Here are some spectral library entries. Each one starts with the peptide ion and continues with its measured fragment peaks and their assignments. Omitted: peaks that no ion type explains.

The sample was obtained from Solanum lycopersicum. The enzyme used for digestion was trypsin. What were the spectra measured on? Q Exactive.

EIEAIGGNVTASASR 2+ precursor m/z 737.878
mz=175.119 intensity=5 ion=y1, mz=201.087 intensity=16 ion=internal EA, mz=215.139 intensity=21 ion=a2
mz=225.124 intensity=15 ion=b2-H2O, mz=243.134 intensity=14 ion=b2, mz=296.160 intensity=1 ion=internal IEA-H2O
mz=314.171 intensity=1 ion=internal IEA, mz=354.165 intensity=16 ion=b3-H2O, mz=372.176 intensity=12 ion=b3
mz=420.220 intensity=2 ion=y4, mz=425.203 intensity=11 ion=b4-H2O, mz=443.213 intensity=12 ion=b4
mz=491.259 intensity=2 ion=y5, mz=592.308 intensity=12 ion=y6, mz=691.371 intensity=6 ion=y7
mz=805.417 intensity=2 ion=y8, mz=862.435 intensity=16 ion=y9, mz=901.448 intensity=3 ion=y10-H2O
mz=902.432 intensity=5 ion=y10-NH3, mz=919.458 intensity=100 ion=y10, mz=1032.542 intensity=27 ion=y11
mz=1103.577 intensity=17 ion=y12, mz=1232.624 intensity=12 ion=y13
Certainty: firm

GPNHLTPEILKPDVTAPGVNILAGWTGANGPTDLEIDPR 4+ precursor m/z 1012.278
mz=159.092 intensity=18 ion=imm(W), mz=175.119 intensity=6 ion=y1, mz=272.172 intensity=100 ion=y2
mz=368.193 intensity=11 ion=internal PGVN, mz=387.199 intensity=6 ion=y3, mz=481.277 intensity=5 ion=internal PGVNI
mz=519.268 intensity=9 ion=b5, mz=620.316 intensity=15 ion=b6, mz=629.326 intensity=5 ion=y5
mz=722.064 intensity=8 ion=b21 3+, mz=722.399 intensity=13 ion=b21 3+ M+1, mz=742.410 intensity=8 ion=y6
mz=806.942 intensity=4 ion=b15 2+, mz=833.453 intensity=4 ion=b16-H2O 2+, mz=833.949 intensity=7 ion=b16-NH3 2+
mz=842.457 intensity=28 ion=b16 2+, mz=919.493 intensity=5 ion=b18 2+, mz=959.489 intensity=5 ion=b9
mz=960.507 intensity=4 ion=b19-NH3 2+, mz=969.030 intensity=8 ion=b19 2+, mz=1026.048 intensity=17 ion=b20 2+
mz=1055.538 intensity=9 ion=y9, mz=1072.580 intensity=12 ion=b10, mz=1082.592 intensity=9 ion=b21 2+
mz=1112.559 intensity=13 ion=y10, mz=1139.138 intensity=5 ion=b22 2+, mz=1200.668 intensity=3 ion=b11
mz=1203.154 intensity=8 ion=b24 2+, mz=1226.607 intensity=9 ion=y11, mz=1297.651 intensity=3 ion=y12
mz=1354.671 intensity=14 ion=y13, mz=1455.702 intensity=8 ion=y14
Certainty: firm

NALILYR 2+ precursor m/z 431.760
mz=136.076 intensity=17 ion=imm(Y), mz=158.092 intensity=89 ion=a2, mz=175.119 intensity=62 ion=y1
mz=186.087 intensity=40 ion=b2, mz=199.181 intensity=20 ion=internal LI-CO, mz=227.175 intensity=15 ion=internal LI
mz=281.161 intensity=7 ion=b3-H2O, mz=282.144 intensity=11 ion=b3-NH3, mz=299.172 intensity=24 ion=b3
mz=321.156 intensity=29 ion=y2-NH3, mz=338.183 intensity=18 ion=y2, mz=434.239 intensity=12 ion=y3-NH3
mz=451.267 intensity=68 ion=y3, mz=564.350 intensity=100 ion=y4, mz=677.435 intensity=78 ion=y5
mz=748.476 intensity=12 ion=y6
Certainty: firm

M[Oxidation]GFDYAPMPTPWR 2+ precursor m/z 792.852
mz=120.081 intensity=18 ion=imm(F), mz=136.076 intensity=14 ion=imm(Y), mz=175.119 intensity=7 ion=y1
mz=177.069 intensity=5 ion=a2, mz=205.064 intensity=13 ion=b2, mz=288.134 intensity=6 ion=b3-CH4SO
mz=352.132 intensity=16 ion=b3, mz=403.162 intensity=6 ion=b4-CH4SO, mz=441.224 intensity=5 ion=y3-NH3
mz=458.249 intensity=10 ion=y3, mz=467.158 intensity=8 ion=b4, mz=656.351 intensity=19 ion=y5
mz=884.445 intensity=100 ion=y7, mz=955.480 intensity=28 ion=y8, mz=1118.549 intensity=17 ion=y9
mz=1233.572 intensity=19 ion=y10, mz=1380.645 intensity=3 ion=y11
Certainty: good